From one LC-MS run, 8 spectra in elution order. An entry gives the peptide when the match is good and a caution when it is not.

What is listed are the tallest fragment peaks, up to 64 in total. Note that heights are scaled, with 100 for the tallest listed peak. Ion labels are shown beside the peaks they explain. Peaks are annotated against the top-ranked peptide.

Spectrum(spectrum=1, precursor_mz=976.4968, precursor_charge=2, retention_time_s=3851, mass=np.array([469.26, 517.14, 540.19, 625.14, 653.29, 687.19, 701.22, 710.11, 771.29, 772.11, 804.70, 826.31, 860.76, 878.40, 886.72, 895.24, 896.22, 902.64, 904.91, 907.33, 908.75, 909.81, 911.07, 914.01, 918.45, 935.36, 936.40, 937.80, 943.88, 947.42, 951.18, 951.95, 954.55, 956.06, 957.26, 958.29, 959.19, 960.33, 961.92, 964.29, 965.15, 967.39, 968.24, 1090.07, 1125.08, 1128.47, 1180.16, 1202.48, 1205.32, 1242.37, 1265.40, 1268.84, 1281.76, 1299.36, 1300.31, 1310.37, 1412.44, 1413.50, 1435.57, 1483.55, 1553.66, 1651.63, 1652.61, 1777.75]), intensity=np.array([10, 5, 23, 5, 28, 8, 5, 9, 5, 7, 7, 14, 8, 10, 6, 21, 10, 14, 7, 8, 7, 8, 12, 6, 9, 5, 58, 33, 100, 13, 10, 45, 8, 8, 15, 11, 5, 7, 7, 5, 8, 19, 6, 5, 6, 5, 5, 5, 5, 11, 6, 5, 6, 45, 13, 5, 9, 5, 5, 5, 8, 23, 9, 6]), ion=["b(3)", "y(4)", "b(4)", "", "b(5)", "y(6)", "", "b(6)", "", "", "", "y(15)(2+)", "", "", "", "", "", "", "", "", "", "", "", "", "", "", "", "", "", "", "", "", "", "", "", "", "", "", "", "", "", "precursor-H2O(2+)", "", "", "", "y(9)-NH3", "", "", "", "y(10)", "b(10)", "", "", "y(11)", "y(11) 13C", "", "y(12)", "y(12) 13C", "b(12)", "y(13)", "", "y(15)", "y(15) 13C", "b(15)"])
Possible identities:
1. (+229.16)-APAAIGPY(+79.97)SQAVQVDR (0.95)

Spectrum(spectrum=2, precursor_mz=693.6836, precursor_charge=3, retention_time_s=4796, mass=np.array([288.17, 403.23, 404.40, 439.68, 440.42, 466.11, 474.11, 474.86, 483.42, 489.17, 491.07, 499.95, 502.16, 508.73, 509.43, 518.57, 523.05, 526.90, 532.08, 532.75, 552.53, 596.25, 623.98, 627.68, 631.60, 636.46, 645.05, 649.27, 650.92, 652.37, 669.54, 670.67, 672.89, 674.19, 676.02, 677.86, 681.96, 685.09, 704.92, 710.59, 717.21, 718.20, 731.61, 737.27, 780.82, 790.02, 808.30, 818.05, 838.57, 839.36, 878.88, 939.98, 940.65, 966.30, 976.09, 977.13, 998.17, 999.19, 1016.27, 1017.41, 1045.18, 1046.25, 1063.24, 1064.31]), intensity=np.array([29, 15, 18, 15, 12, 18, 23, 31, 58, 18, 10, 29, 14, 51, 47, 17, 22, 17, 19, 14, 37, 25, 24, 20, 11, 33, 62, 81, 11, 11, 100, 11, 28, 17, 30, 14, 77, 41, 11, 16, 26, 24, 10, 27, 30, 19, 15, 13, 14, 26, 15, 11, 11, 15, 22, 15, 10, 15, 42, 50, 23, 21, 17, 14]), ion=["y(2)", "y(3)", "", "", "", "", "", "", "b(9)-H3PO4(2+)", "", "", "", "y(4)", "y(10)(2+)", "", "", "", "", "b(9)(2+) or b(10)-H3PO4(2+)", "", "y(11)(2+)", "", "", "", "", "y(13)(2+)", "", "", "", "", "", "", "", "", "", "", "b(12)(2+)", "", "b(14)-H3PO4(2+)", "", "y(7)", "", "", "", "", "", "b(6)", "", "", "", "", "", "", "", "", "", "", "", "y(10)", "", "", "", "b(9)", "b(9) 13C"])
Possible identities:
1. (+229.16)-LPSGS(+79.97)GPASPTTGSAVDIR (0.60)
2. (+229.16)-LPS(+79.97)GSGPASPTTGSAVDIR (0.40)
The site of the modification is ambiguous.

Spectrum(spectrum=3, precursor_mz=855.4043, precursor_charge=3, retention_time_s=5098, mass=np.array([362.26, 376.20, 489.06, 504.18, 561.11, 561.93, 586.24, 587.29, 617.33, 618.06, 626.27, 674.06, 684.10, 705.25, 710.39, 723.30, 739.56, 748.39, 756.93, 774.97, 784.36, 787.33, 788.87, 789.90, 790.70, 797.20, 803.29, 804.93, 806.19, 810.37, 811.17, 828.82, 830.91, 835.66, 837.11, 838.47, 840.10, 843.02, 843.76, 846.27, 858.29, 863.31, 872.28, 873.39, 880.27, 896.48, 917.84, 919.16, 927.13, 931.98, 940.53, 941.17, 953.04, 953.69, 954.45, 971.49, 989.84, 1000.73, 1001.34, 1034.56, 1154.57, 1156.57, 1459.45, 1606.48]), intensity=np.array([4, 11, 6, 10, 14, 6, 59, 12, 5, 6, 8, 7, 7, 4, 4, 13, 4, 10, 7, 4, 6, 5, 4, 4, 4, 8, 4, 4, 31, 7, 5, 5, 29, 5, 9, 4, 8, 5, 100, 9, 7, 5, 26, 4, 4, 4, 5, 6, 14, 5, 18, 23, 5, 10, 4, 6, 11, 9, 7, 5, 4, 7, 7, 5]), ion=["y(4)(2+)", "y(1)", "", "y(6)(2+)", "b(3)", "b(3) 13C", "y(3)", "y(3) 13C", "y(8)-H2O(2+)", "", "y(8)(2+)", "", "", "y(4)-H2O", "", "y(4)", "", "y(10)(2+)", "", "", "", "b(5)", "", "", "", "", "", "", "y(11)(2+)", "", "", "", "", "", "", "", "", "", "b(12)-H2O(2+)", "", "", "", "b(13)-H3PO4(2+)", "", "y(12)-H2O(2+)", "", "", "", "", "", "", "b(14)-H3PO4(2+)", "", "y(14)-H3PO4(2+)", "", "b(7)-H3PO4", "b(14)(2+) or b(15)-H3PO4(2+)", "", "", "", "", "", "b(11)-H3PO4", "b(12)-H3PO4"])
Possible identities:
1. (+229.16)-ESDILS(+79.97)DEDEDFHHPLK(+229.16) (0.99)

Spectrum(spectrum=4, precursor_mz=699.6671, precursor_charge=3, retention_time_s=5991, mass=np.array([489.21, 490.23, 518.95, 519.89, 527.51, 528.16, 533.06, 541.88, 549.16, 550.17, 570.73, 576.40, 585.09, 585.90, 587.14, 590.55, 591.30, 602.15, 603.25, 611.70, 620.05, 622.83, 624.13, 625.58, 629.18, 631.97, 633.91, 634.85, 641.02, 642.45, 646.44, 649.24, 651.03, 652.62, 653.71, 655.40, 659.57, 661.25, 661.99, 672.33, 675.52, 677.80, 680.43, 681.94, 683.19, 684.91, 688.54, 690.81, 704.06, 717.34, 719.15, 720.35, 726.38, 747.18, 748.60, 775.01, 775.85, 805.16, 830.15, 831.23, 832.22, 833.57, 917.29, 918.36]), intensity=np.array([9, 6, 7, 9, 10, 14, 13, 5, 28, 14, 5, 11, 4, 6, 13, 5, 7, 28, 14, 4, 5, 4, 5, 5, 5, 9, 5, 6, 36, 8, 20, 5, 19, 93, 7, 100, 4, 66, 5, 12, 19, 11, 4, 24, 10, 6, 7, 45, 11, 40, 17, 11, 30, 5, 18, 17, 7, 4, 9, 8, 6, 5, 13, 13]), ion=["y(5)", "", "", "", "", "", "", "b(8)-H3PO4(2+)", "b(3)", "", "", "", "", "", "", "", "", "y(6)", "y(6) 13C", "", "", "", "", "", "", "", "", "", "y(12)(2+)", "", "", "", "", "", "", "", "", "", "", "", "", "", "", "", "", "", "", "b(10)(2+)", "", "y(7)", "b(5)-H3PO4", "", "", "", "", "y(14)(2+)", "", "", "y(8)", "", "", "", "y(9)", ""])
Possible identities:
1. (+229.16)-GFDTS(+79.97)PEHSLDLGISGR (0.90)
2. (+229.16)-GFDT(+79.97)SPEHSLDLGISGR (0.05)
The site of the modification is ambiguous.

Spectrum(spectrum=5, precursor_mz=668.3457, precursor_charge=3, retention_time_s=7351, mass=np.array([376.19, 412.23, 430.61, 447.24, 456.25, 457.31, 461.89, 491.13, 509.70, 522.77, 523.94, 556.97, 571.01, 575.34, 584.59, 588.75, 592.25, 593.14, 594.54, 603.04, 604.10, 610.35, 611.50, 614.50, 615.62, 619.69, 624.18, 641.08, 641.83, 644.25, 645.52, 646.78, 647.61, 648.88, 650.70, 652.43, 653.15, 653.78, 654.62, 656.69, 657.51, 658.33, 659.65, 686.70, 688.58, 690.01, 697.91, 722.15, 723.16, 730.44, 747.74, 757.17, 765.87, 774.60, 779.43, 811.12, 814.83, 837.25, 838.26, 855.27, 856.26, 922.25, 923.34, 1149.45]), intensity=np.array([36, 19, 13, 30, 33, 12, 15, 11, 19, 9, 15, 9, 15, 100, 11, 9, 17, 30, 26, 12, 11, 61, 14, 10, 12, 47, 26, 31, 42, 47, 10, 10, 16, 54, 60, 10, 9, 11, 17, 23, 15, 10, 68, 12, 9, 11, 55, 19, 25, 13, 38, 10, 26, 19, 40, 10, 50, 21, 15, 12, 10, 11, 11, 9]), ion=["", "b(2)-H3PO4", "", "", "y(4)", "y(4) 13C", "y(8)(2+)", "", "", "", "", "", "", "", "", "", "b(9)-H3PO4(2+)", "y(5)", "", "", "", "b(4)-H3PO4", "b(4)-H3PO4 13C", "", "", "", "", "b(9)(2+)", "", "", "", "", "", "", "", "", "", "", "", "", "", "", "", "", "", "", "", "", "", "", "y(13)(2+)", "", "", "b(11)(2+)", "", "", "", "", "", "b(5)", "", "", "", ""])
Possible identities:
1. (+229.16)-LS(+79.97)PTFPESIEHPLAR (0.90)
2. (+229.16)-LSPT(+79.97)FPESIEHPLAR (0.05)
The site of the modification is ambiguous.

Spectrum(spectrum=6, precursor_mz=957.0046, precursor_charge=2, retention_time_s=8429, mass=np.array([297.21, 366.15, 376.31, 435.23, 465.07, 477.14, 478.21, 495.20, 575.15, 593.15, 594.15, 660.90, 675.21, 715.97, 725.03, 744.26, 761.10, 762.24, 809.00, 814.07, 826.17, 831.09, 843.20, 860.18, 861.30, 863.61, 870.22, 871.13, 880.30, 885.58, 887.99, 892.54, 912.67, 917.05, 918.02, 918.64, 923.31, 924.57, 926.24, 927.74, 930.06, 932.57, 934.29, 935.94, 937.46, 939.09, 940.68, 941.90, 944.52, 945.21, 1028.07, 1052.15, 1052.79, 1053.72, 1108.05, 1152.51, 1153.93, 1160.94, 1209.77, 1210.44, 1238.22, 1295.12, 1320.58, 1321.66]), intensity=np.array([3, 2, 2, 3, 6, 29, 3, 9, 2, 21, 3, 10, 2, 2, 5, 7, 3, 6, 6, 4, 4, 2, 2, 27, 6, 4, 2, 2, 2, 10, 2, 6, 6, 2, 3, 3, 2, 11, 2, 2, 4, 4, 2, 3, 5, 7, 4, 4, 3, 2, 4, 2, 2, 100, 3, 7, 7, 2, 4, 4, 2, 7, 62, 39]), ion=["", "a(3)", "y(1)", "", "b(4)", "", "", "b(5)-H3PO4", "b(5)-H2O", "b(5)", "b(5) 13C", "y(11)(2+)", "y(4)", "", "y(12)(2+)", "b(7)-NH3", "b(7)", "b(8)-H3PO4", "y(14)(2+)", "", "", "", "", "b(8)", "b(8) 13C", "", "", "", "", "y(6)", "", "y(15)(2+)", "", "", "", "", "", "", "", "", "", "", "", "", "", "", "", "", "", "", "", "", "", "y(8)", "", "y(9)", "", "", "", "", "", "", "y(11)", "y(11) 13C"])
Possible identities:
1. (+42.01)-SS(+79.97)PAQPAVPAPLADLK(+229.16) (0.90)
2. (+42.01)-S(+79.97)SPAQPAVPAPLADLK(+229.16) (0.05)
The site of the modification is ambiguous.

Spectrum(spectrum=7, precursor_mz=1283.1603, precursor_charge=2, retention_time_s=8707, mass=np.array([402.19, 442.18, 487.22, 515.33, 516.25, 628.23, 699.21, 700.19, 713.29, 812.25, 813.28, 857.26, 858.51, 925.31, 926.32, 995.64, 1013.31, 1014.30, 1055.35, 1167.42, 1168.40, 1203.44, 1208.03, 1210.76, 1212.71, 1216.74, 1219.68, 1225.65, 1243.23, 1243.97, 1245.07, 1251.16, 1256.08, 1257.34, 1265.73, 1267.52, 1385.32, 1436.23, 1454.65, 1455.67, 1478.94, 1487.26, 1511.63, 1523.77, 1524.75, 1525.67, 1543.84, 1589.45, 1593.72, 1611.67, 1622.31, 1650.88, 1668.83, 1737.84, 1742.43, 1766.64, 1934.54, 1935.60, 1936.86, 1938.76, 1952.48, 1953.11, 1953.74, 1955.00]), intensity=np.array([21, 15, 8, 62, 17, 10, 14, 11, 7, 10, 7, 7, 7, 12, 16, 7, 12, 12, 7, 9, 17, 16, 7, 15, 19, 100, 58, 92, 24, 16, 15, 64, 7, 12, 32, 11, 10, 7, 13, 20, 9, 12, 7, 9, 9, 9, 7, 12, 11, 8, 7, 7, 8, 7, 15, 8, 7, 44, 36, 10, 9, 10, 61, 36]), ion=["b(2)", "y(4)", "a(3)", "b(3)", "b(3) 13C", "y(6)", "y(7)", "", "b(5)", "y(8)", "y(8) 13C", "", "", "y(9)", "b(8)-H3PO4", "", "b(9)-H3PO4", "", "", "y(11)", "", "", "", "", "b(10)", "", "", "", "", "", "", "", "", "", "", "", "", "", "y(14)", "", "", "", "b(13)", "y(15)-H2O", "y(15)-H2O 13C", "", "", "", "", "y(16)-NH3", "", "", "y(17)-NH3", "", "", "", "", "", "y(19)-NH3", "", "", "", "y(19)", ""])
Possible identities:
1. (+229.16)-TALPTS(+79.97)GSSTGELELLAGEVPAR (0.55)
2. (+229.16)-TALPTSGSS(+79.97)TGELELLAGEVPAR (0.15)
3. (+229.16)-TALPTSGS(+79.97)STGELELLAGEVPAR (0.15)
4. (+229.16)-TALPT(+79.97)SGSSTGELELLAGEVPAR (0.10)
The site of the modification is ambiguous.

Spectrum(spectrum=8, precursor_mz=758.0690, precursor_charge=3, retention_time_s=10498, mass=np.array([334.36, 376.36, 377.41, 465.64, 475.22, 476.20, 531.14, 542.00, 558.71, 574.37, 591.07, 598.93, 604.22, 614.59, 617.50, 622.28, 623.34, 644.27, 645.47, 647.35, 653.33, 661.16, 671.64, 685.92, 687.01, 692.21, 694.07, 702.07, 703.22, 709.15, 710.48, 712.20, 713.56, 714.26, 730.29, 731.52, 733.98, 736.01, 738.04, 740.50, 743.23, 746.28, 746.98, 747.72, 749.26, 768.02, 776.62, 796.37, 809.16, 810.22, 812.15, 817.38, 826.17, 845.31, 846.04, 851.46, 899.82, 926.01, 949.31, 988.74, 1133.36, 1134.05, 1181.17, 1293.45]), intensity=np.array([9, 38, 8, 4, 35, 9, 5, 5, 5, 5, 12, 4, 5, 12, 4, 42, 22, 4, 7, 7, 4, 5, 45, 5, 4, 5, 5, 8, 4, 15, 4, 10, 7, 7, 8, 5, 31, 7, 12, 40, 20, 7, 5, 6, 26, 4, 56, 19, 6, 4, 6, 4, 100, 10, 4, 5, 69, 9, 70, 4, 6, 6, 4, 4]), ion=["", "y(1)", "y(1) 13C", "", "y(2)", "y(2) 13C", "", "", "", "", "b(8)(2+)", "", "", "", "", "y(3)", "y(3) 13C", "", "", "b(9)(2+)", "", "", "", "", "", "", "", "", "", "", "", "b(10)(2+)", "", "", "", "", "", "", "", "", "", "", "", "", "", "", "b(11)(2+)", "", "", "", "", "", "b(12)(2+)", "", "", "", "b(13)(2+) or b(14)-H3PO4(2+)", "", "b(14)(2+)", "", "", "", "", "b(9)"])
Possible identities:
1. (+229.16)-S(+79.97)LEGLNQELEEVFVK(+229.16) (0.90)

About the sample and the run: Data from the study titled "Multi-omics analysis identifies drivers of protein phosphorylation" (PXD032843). Material from Mus musculus was analysed. Urea lysis, reduction/alkylation, Lys-C/trypsin digestion, TMT16plex (heart, kidney) or TMT11plex (liver) labelling with pooled reference channel, Fe-NTA phosphopeptide enrichment; nanoLC on Orbitrap Eclipse/Lumos, SPS-MS3, FAIMS. Recorded for this sample: strain: Collaborative Cross strains (mixed in multiplex); material: liver; treatment: fasted 6 hours; extract: Fe-NTA phosphopeptide enrichment; multiplexed samples: male and female mice of 58 Collaborative Cross strains plus pooled reference. Proteolytic enzyme: trypsin. Frag. method: CID. MS2 resolution: low (0.5 m/z tolerance).